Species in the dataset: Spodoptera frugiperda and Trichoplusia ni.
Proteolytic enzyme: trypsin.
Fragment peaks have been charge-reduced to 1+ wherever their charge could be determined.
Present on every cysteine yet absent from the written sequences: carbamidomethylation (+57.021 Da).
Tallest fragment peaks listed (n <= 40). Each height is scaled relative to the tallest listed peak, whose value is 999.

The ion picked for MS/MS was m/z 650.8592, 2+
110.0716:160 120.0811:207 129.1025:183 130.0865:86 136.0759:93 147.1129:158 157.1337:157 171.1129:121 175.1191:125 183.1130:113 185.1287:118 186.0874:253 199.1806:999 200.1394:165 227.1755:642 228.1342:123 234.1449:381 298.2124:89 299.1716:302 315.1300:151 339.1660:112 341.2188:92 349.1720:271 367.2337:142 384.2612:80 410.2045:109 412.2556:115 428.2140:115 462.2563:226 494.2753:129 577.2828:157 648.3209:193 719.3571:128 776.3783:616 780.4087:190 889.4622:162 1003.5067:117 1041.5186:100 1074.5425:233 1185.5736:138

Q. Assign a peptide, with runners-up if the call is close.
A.
1) ILANLGAADIDSK: 0.99

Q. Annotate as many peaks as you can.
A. a2 = 199.1806, b2 = 227.1755, y8 = 776.3783, y2 = 234.1449, LAN internal = 299.1716, y3 = 349.1720, AN internal = 186.0874, y11 = 1074.5425, y4 = 462.2563, y6 = 648.3209, y1-H2O = 129.1025, NL-CO internal = 200.1394, y9 = 889.4622, y1 = 147.1129, y5 = 577.2828, LA-CO internal = 157.1337, GAAD internal = 315.1300, y7 = 719.3571, NL internal = 228.1342, LG internal = 171.1129, LA internal = 185.1287, y10 = 1003.5067, b4 = 412.2556, b3 = 298.2124, y1-NH3 = 130.0865, a4 = 384.2612

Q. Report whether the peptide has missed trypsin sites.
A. Missed cleavages: none.

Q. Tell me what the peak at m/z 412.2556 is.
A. The peak at m/z 412.2556 is assigned to b4, which represents the first 4 residues (ILAN), charge 1+.

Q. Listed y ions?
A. y1, y2, y3, y4, y5, y6, y7, y8, y9, y10 and y11.